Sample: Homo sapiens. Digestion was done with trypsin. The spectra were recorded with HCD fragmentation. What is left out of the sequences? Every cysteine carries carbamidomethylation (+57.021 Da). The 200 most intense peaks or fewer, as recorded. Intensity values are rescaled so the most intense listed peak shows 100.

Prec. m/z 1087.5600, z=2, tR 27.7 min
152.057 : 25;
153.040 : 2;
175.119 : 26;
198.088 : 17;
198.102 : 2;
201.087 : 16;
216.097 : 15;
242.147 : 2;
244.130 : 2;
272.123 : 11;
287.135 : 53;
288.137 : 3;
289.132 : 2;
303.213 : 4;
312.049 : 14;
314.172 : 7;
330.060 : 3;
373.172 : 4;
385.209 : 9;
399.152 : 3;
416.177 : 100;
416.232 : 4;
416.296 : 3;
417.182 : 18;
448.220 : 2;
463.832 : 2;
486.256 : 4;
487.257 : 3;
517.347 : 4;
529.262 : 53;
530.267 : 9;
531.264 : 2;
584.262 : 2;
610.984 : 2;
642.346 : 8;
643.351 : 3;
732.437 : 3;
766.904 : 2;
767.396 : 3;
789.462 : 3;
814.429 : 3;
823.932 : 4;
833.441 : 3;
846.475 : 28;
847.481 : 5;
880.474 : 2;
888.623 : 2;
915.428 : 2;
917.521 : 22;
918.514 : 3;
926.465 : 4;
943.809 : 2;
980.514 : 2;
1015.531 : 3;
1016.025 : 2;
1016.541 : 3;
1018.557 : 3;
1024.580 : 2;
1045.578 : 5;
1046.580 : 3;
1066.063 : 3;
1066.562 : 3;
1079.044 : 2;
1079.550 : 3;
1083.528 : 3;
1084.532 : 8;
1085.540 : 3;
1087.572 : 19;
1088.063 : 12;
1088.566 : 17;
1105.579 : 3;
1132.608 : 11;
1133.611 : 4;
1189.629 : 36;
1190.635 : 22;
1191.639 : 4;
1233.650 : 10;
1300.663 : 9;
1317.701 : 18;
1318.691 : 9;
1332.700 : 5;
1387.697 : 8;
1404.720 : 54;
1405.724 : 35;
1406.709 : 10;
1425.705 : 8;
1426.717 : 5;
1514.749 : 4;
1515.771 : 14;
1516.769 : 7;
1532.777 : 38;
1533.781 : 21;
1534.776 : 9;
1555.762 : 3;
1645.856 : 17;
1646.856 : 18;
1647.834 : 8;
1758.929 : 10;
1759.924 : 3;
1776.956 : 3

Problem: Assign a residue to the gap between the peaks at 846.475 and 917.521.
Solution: With a residue mass of 71.037, alanine (A) matches the gap of 71.046.

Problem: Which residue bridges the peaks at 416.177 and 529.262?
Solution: Subtraction gives 113.085, which matches the residue mass of leucine or isoleucine (L/I) (113.084).

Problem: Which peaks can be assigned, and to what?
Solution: 416.177 = b(4) | 1404.720 = y(14) | 287.135 = b(3) | 529.262 = b(5) | 1532.777 = y(15) | 1189.629 = y(12) | 1405.724 = y(14) isotope | 846.475 = y(8) | 175.119 = y(1) | 1190.635 = y(12) isotope | 917.521 = y(9) | 1533.781 = y(15) isotope | 417.182 = b(4) isotope | 1317.701 = y(13) | 1646.856 = y(16) isotope | 198.088 = b(2)-H2O | 1645.856 = y(16) | 201.087 = AE internal | 216.097 = b(2) | 1515.771 = y(15)-NH3 | 1132.608 = y(11) | 272.123 = AAE internal | 1758.929 = y(17) | 1534.776 = y(15) 2nd isotope | 530.267 = b(5) isotope | 1300.663 = y(13)-NH3 | 385.209 = AAEL internal | 642.346 = b(6) | 1387.697 = y(14)-NH3 | 314.172 = AEL internal | 1516.769 = y(15)-NH3 isotope | 847.481 = y(8) isotope | 1045.578 = y(10) | 517.347 = y(4) | 303.213 = y(2) | 1133.611 = y(11) isotope | 1514.749 = y(15)-H2O | 1191.639 = y(12) 2nd isotope | 1015.531 = y(20)²⁺ | 1046.580 = y(10) isotope | 1759.924 = y(17) isotope | 288.137 = b(3) isotope | 416.296 = y(3) | 814.429 = y(16)-H2O²⁺ | 643.351 = b(6) isotope | 1079.550 = parent-NH3²⁺ isotope | 732.437 = y(6) | 789.462 = y(7) | 1016.025 = y(20)²⁺ isotope | 1079.044 = parent-NH3²⁺ | 766.904 = y(15)²⁺

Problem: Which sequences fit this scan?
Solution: [+43.0058]-TAAELLQSQGSQAGGSQTLKR
Match confidence: 99%

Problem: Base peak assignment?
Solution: That peak, m/z 416.177, is b(4): the first 4 residues (TAAE), charge 1+.

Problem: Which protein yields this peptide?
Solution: Septin-6 (SEPTIN6, Q14141), residues 401 to 421.

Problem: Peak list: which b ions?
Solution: b2, b3, b4, b5 and b6.